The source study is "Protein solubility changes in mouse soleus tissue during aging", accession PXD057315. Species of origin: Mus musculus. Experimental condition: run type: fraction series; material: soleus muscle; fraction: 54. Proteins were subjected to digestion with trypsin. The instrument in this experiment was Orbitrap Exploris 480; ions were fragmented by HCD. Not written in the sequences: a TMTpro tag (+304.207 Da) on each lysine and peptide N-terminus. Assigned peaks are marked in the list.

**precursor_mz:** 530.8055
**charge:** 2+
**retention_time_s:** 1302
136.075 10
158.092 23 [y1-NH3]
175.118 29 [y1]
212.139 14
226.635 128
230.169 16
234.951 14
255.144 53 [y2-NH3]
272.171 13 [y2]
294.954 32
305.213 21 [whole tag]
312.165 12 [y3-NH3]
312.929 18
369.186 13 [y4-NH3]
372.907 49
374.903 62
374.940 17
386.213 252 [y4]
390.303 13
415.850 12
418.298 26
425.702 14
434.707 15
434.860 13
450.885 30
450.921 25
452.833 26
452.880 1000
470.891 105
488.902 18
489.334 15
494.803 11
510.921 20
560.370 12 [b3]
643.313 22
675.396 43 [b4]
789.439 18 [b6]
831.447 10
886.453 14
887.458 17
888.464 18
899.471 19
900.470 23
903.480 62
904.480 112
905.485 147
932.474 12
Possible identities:
* AALDGGPR: 95%
Modifications: only the fixed ones | Matched intensity: 18% | Cleavages seen: 4 of 7 | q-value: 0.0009 | Protein match: AP-5 complex subunit beta-1 (Ap5b1, Q3TAP4) | Location: 450-457 | Taxon: Mus musculus | Observed mass: 1059.596 Da | Residues the ladder does not order: A1-L3